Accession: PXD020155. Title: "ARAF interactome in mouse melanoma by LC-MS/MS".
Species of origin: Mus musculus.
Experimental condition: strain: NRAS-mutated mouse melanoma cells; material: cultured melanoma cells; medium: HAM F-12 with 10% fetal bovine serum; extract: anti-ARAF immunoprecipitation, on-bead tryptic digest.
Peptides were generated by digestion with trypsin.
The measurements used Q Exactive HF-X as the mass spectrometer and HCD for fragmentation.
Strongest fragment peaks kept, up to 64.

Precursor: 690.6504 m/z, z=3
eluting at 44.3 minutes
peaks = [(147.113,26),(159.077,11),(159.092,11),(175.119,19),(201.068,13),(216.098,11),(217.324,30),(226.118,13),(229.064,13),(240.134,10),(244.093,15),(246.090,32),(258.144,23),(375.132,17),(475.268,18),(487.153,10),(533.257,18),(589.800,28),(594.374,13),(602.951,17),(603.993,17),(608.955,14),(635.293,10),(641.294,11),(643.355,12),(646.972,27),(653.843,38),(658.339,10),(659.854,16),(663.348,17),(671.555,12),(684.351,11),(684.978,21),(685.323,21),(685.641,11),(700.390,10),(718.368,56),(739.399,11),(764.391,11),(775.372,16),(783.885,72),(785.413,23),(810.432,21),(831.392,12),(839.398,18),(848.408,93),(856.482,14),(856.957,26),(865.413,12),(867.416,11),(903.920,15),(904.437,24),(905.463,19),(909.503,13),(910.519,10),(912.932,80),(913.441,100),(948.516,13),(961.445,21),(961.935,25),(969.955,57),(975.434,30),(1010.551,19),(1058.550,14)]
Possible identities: {"MNEEMEKIAEYERNQR": "99%"}
Modified residues: none
Elemental formula: C84H136N26O31S2
Theoretical neutral mass: 2068.9306 Da
Precursor mass error: -0.6 ppm
Explained intensity: 58%
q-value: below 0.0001
Protein match: Coiled-coil domain-containing protein 9 (Ccdc9, Q8VC31)
Organism: Mus musculus
Measured neutral mass: 2068.929 Da
Stretches of unproven order: A9-Q15
Matched peaks:
- y_1, 175.119
- y_8²⁺, 533.257
- y_9²⁺, 589.800
- y_10²⁺, 653.843
- y_11²⁺, 718.368
- y_12²⁺, 783.885
- y_13²⁺, 848.408
- y_14²⁺, 912.932
- y_14³⁺, 608.955
- y_15²⁺, 969.955
- y_15³⁺, 646.972
- b_2, 246.090
- b_3, 375.132
- y_5-H2O, 684.351
- y_12-NH3²⁺, 775.372
- y_13-H2O²⁺, 839.398
- y_14-H2O²⁺, 903.920
- y_15-NH3²⁺, 961.445
- b_2-NH3, 229.064
- b_4-NH3, 487.153
- p-NH3³⁺, 684.978
- internal-NE-CO, 216.098
- internal-EK-H2O, 240.134
- internal-NE, 244.093
- internal-EK, 258.144
- y_14²⁺+i, 913.441